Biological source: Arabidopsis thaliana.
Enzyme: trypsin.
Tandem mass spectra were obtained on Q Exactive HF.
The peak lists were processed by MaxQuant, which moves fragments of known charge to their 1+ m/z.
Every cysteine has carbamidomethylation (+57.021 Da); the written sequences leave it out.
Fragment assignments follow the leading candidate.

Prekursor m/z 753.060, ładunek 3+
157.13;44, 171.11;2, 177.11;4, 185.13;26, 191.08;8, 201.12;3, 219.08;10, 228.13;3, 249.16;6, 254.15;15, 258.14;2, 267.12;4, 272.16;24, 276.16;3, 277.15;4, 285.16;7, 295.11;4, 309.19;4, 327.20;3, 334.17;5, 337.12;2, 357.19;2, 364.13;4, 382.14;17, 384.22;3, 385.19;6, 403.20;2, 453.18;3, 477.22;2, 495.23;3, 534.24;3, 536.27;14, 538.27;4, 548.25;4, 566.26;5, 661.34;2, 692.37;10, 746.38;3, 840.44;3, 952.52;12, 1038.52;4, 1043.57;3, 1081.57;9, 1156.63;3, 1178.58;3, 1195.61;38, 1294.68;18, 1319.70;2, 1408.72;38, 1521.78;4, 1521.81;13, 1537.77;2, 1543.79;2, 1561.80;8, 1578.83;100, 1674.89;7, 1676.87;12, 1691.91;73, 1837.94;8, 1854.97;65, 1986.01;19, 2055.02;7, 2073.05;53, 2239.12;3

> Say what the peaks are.
mz,ion
276.16,y2
536.27,y4
692.37,y5
952.52,y7
1081.57,y8
1195.61,y9
1294.68,y10
1408.72,y11
1521.81,y12
1578.83,y13
1691.91,y14
1854.97,y15
1986.01,y16
2073.05,y17
185.13,b2
272.16,b3
403.20,b4
566.26,b5
258.14,y2-H2O
1178.58,y9-NH3
1561.80,y13-NH3
1674.89,y14-NH3
1837.94,y15-NH3
2055.02,y17-H2O
254.15,b3-H2O
385.19,b4-H2O
548.25,b5-H2O
661.34,b6-H2O
157.13,a2
538.27,a5
171.11,int. LG
191.08,int. SM-CO
201.12,int. LS
219.08,int. SM
228.13,int. LN
249.16,int. YL-CO
267.12,int. MY-CO
277.15,int. YL
285.16,int. GLN
295.11,int. MY
327.20,int. LNV
334.17,int. YLG
364.13,int. SMY-H2O
382.14,int. SMY
384.22,int. GLNV
495.23,int. LSMY

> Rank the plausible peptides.
ALSMYLGLNVNEIFRPYEK
Probability: 99%

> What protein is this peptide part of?
MATH domain-containing protein (At3g20370, A0A384KW99), residues 284 to 302.

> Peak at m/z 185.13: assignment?
m/z 185.13 = b2; the first 2 residues (AL), charge 1+.